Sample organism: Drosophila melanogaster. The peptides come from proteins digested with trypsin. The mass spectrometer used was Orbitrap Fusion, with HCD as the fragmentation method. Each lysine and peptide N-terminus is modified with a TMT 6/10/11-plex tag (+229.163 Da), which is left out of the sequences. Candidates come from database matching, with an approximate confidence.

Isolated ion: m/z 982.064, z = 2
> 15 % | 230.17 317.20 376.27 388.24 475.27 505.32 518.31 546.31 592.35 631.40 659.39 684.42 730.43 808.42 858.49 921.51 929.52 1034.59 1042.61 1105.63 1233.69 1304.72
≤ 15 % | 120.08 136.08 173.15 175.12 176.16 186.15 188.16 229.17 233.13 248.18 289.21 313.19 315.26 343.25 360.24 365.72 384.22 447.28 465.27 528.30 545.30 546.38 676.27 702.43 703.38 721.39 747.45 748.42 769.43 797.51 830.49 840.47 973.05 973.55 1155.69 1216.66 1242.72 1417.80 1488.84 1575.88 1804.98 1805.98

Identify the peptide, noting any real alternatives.
SASAIAQALLSESEK, 90%

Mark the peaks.
whole tag (230.17) | a1 (289.21) | internal-IAQ (313.19) | b1 (317.20) | a2 (360.24) | y1 (376.27) | internal-AIAQ (384.22) | b2 (388.24) | a3 (447.28) | b3 (475.27) | y2 (505.32) | a4 (518.31) | b4-18 (528.30) | b4 (546.31) | y3 (592.35) | a5 (631.40) | b5 (659.39) | a6 (702.43) | y4-18 (703.38) | y4 (721.39) | b6 (730.43) | y5 (808.42) | a7 (830.49) | b7-18 (840.47) | b7 (858.49) | y6 (921.51) | b8 (929.52) | precursor-18^2+ (973.05) | precursor-17^2+ (973.55) | y7 (1034.59) | b9 (1042.61) | y8 (1105.63) | b10 (1155.69) | y9-17 (1216.66) | y9 (1233.69) | b11 (1242.72) | y10 (1304.72) | y11 (1417.80) | y12 (1488.84) | y13 (1575.88)

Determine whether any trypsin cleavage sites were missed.
No missed cleavages.

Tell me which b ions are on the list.
b1, b2, b3, b4, b5, b6, b7, b8, b9, b10 and b11.

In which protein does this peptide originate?
Paramyosin, short form (Prm, P35416), residues 176 to 190.

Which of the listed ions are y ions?
y1, y2, y3, y4, y5, y6, y7, y8, y9, y10, y11, y12 and y13.